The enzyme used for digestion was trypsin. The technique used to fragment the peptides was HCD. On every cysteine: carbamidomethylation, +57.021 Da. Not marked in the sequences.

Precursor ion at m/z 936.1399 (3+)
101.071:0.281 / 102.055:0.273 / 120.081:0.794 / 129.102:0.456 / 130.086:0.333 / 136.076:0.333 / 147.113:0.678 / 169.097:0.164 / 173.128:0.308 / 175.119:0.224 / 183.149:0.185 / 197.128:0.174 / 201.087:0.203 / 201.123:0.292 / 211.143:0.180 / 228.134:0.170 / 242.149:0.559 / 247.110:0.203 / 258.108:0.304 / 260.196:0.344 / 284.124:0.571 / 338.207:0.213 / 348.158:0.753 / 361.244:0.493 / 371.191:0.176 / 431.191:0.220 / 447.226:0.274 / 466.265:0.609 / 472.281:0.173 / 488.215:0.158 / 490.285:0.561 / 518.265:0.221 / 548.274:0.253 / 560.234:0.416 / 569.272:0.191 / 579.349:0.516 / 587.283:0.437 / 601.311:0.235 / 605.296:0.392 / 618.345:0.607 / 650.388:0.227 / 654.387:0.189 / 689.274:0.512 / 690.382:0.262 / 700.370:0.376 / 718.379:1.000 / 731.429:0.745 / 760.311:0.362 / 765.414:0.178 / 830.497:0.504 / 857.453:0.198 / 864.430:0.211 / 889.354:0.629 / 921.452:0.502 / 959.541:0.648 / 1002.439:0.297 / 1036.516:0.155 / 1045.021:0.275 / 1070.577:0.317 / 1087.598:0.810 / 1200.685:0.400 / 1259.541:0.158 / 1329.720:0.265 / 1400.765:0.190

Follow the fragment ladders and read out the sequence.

Precursor record: m/z 936.1399 | charge 3+ | neutral mass 2805.398 Da.

y ions in order from the C-terminus, measured from water plus a proton (19.018):
y1 147.113: +128.095 = K
y2 260.196: +113.083 = L/I
y3 361.244: +101.048 = T
y4 490.285: +129.041 = E
y5 618.345: +128.060 = Q
y6 731.429: +113.084 = L/I
y7 830.497: +99.068 = V
y8 959.541: +129.044 = E
y9 1087.598: +128.057 = Q
y10 1200.685: +113.087 = L/I
y11 1329.720: +129.035 = E
y12 1400.765: +71.045 = A
Gap from the last y ion to MH+: 1405.64 = residues left unassigned

For the b series, read from the N-terminus and start from a proton (1.007):
b2 201.123: +200.116 = a gap that may be L/I + S, or T + V (this step gives no order)
b3 348.158: +147.035 = M(+15.99)
b4 447.226: +99.068 = V
b5 548.274: +101.048 = T
b6 605.296: +57.022 = G
b7 718.379: +113.083 = L/I

Given the precursor mass, the b ion at 718.379 and the y ion at 1400.765 break bonds that are 688.27 apart: residues left unassigned

Putting the steps together: <gap 200.116>M[Oxidation]VTGL<gap 688.27>AELQEVLQETLK. This is not a full sequence. L is written for L/I.

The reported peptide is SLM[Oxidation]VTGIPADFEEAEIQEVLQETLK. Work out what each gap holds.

Gap 200.116 -> SL (200.116)
Gap 688.27 -> PADFEE (688.270)
Its calculated mass is 2805.399 Da, and the precursor gives 2805.398.

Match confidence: 0.99
Fragment matches:
immonium Q	101.071
immonium E	102.055
immonium F	120.081
y1-H2O+	129.102
y1-NH3+	130.086
y1+	147.113
int. PA	169.097
a2+	173.128
int. IP-CO	183.149
int. EA	201.087
b2+	201.123
int. IP	211.143
int. IQ	242.149
int. M[Oxidation]V	247.110
int. QE	258.108
y2+	260.196
int. PAD	284.124
b3+	348.158
y3+	361.244
int. EIQ	371.191
int. PADF	431.191
b4+	447.226
y4-H2O+	472.281
y4+	490.285
b5+	548.274
int. PADFE	560.234
b6-H2O+	587.283
b6+	605.296
y5+	618.345
int. PADFEE	689.274
a7+	690.382
b7-H2O+	700.370
b7+	718.379
y6+	731.429
y7+	830.497
y8+	959.541
y18++	1045.021
y9-NH3+	1070.577
y9+	1087.598
y10+	1200.685
y11+	1329.720
y12+	1400.765